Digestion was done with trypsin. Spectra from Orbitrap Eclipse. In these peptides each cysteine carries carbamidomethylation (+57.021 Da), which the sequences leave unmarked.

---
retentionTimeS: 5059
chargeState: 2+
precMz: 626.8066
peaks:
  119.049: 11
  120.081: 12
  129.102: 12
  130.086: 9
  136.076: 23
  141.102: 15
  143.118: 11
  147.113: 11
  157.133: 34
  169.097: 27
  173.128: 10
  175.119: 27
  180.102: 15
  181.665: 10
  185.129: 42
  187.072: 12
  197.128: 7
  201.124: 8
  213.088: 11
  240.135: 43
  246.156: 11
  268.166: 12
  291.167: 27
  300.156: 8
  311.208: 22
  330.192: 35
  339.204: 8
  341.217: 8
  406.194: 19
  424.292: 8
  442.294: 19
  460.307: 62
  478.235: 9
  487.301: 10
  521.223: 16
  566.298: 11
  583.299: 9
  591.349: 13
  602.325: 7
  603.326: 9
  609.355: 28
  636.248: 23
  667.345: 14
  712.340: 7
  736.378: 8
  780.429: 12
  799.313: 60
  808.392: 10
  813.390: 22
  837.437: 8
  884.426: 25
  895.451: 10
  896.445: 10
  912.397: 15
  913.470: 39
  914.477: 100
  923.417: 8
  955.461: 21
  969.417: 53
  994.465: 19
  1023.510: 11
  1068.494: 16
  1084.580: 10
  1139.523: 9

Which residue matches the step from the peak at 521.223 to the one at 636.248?
Gap: 115.025 | Match: aspartate (D) | Residue mass: 115.027

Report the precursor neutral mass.
The neutral mass is 1251.599 Da, from (m/z − 1.00728) × 2.

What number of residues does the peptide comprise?
Residues: 12.

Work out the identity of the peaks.
147.11: y1 +K; 291.17: y3 +GS; 406.19: y4 +D; 521.22: y5 +D; 636.25: y6 +D; 799.31: y7 +Y; 912.40: y8 +I; 969.42: y9 +G; 1068.49: y10 +V; 1139.52: y11 +A; 185.13: b2 +LA; 341.22: b4 +VG; 129.10: y1-H2O; 130.09: y1-NH3; 157.13: a2; 136.08: imm. Y

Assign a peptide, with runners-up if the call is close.
  LAVGIYDDDGSK	99%
Likely co-fragmented peptide: APAVPVDDLAQR/2 at m/z 626.34, with 169.10: b2; 175.12: y1; 240.14: b3; 339.20: b4; 487.30: y4; 602.33: y5; 913.47: y8